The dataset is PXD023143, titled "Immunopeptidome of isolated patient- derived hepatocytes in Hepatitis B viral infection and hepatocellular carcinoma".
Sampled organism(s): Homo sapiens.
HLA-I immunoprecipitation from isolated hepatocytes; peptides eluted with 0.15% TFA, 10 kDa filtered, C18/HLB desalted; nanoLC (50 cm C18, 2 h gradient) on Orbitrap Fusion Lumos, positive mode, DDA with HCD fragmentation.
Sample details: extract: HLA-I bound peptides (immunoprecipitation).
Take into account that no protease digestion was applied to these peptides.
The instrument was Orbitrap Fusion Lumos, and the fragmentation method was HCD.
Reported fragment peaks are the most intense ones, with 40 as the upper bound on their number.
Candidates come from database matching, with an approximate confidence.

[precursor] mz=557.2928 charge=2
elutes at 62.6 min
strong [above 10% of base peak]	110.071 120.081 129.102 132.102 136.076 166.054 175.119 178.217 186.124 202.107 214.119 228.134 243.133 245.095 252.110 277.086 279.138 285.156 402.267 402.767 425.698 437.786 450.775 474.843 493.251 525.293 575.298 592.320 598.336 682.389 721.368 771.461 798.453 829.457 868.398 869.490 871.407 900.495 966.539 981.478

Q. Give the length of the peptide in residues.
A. A total of 9 residues.

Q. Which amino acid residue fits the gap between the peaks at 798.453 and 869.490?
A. The peaks are 71.037 apart, matching alanine (A) with residue mass 71.037.

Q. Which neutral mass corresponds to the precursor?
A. It is 1112.571 Da, since (m/z − 1.00728) × 2 gives that value.

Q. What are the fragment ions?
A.
ion	m/z
y1	175.12
y4	598.34
y6	798.45
y7	869.49
y8	966.54
b2	245.10
prec-CH4SO²⁺	525.29
Imm-F	120.08
Imm-Y	136.08

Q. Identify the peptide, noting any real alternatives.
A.
- M[Oxidation]PATVYIFR, secure

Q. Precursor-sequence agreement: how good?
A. From the calculated m/z, 557.2917, an error of +2.0 ppm follows.

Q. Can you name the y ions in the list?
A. y1, y4, y6, y7 and y8.

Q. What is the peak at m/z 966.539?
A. m/z 966.539 is y8: the last 8 residues (PATVYIFR), charge 1+.